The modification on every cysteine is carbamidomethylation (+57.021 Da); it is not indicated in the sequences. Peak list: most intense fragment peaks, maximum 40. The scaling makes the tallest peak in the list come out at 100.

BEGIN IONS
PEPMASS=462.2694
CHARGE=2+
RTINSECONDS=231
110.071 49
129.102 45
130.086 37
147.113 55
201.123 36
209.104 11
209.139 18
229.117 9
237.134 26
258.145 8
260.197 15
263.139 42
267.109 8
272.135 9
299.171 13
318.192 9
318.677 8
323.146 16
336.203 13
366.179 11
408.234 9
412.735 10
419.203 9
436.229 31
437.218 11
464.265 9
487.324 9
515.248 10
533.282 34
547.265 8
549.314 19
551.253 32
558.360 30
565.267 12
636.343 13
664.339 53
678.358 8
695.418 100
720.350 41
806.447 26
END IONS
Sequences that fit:
1. VEHANIIK | very strong
Molecular formula: C41H70N12O12; Monoisotopic mass: 922.5236 Da; Backbone bonds with an ion: 7 of 7; Order not fixed by the main ion series: none
Peaks accounted for:
mz,ion
110.071,imm(H)
129.102,y1-H2O
130.086,y1-NH3
147.113,y1
201.123,a2
209.104,internal HA
229.117,b2
260.197,y2
267.109,internal EH
299.171,internal ANI
323.146,internal HAN
366.179,b3
412.735,y7 2+
419.203,b4-H2O
436.229,internal HANI
437.218,b4
487.324,y4
551.253,b5
558.360,y5
636.343,a6
664.339,b6
695.418,y6
806.447,y7-H2O

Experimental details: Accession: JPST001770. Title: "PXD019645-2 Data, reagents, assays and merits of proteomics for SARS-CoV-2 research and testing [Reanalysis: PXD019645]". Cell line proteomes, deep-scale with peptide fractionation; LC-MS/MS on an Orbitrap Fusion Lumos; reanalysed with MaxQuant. Proteolytic enzyme: trypsin. Spectrometer: Orbitrap Fusion Lumos.